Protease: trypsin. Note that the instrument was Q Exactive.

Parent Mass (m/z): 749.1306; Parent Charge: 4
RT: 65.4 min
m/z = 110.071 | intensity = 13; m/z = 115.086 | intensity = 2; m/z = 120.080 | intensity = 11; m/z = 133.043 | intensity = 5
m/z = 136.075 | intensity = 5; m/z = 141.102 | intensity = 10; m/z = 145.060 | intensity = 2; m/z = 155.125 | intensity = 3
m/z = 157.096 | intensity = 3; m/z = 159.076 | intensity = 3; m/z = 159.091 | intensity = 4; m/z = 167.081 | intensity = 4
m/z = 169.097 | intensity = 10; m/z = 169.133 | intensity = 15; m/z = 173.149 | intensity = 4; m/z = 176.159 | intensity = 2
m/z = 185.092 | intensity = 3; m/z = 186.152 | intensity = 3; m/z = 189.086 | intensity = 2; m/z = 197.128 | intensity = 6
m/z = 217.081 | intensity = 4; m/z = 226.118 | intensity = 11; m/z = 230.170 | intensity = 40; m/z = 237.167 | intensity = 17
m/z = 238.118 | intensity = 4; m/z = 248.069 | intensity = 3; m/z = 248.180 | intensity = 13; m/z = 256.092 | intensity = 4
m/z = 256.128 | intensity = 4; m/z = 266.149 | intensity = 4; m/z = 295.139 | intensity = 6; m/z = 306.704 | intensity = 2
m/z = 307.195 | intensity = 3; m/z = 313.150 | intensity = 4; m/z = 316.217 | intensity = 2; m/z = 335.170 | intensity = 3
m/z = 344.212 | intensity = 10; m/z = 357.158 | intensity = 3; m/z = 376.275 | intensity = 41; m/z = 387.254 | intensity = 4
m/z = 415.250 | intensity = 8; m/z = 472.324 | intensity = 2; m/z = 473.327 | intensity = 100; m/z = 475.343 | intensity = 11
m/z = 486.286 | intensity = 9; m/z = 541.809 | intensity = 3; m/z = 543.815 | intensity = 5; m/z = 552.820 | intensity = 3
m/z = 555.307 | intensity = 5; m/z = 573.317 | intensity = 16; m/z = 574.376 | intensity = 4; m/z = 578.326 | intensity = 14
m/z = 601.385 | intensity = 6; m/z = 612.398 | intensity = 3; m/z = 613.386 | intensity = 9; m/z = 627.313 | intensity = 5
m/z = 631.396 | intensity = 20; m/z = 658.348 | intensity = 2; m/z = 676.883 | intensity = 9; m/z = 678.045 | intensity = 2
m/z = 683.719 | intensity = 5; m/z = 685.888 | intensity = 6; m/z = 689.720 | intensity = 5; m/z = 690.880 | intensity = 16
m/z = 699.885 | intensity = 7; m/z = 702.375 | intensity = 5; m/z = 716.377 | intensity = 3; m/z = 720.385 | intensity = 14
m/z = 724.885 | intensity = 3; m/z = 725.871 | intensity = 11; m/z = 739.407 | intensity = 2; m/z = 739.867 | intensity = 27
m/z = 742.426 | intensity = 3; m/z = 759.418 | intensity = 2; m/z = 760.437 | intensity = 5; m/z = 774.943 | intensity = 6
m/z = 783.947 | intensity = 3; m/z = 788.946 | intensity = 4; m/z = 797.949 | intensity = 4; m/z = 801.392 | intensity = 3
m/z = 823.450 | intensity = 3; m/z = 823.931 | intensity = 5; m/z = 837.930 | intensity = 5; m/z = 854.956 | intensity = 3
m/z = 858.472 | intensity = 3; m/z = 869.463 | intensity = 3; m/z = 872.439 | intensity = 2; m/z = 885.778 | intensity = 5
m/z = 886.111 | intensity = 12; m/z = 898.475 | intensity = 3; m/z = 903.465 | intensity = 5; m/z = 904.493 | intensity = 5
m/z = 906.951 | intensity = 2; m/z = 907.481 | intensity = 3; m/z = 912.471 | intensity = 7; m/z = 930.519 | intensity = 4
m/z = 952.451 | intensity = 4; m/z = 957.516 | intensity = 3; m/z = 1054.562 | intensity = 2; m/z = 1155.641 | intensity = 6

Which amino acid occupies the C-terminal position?
Lysine, K.

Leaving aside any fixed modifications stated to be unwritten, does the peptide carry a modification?
Yes, a TMT 6/10/11-plex tag on the N-terminus, phosphorylation on S9, carbamidomethylation on C14 and a TMT 6/10/11-plex tag on K24.

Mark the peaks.
376.28 (y1), 473.33 (y2), 237.17 (y2 2+), 574.38 (y3), 631.40 (y4), 760.44 (y5), 904.49 (y7), 344.21 (b1), 415.25 (b2), 486.29 (b3), 573.32 (b4), 720.39 (b5), 930.52 (b7), 543.82 (b8 2+), 627.31 (b9 2+), 739.87 (b11 2+), 837.93 (b13 2+), 613.39 (y4-H2O), 307.20 (y4-H2O 2+), 742.43 (y5-H2O), 957.52 (y8-H2O), 1054.56 (y9-H2O), 555.31 (b4-H2O), 702.38 (b5-H2O), 1155.64 (b9-H3PO4), 578.33 (b9-H3PO4 2+), 690.88 (b11-H3PO4 2+), 739.41 (b12-H3PO4 2+), 788.95 (b13-H3PO4 2+), 912.47 (b15-H3PO4 2+), 952.45 (b15-H2O 2+), 316.22 (a1), 387.25 (a2), 141.10 (int. PA-CO), 145.06 (int. GS), 157.10 (int. SP-CO), 159.08 (int. AS), 167.08 (int. SP-H2O), 169.10 (int. PA), 169.13 (int. PV-CO), 185.09 (int. SP), 189.09 (int. SE-CO), 197.13 (int. PV), 217.08 (int. SE), 226.12 (int. PQ), 238.12 (int. SPA-H2O), 248.07 (int. C(cam)S), 256.13 (int. SPA), 313.15 (int. SPAG), 357.16 (int. PVC(cam)), 120.08 (immonium F), 133.04 (immonium C(cam)), 230.17 (cleaved tag)

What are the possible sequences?
(tmt)-NAASFPLRS(ph)PQPVC(cam)SPAGSEGTPK(tmt)
Confidence in the match: 99%

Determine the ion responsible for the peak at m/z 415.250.
m/z: 415.250 | Ion: b2 | Description: the first 2 residues (NA), charge 1+

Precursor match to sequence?
Expected m/z 749.1294; deviation +1.6 ppm.